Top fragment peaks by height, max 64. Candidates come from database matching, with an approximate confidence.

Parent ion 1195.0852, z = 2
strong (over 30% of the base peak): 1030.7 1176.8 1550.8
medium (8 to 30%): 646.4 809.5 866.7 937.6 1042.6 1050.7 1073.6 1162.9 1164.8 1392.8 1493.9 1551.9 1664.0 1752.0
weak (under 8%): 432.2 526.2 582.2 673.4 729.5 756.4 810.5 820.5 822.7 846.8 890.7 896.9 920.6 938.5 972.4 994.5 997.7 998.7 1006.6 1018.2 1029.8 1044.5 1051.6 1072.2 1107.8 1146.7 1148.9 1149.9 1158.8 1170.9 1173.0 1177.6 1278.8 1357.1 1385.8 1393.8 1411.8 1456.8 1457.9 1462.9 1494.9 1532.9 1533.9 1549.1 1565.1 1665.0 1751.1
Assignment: EVDFFSIGTNDLIQYTLAADR via the M+1 peak, toss-up, 45%; else EVDFFSIGTN[Deamidated]DLIQYTLAADR, long shot, 35%
Peak identities for the leading candidate:
432.2 → y4
646.4 → y6
809.5 → y7
820.5 → b7-H2O
920.6 → y8-NH3
937.6 → y8
938.5 → y8 iso1
1050.7 → y9
1051.6 → y9 iso1
1146.7 → y10-NH3
1278.8 → y11
1392.8 → y12
1393.8 → y12 iso1
1493.9 → y13
1494.9 → y13 iso1
1532.9 → y14-H2O
1533.9 → y14-NH3
1550.8 → y14
1551.9 → y14 iso1
1664.0 → y15
1665.0 → y15 iso1
1751.1 → y16

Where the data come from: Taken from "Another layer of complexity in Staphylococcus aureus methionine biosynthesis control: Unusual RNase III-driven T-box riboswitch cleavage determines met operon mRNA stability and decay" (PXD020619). This sample is of Staphylococcus aureus subsp. aureus str. Newman origin. Digestion of the proteins employed trypsin. Which fragmentation method? CID. MS2 resolution: low (0.5 m/z tolerance).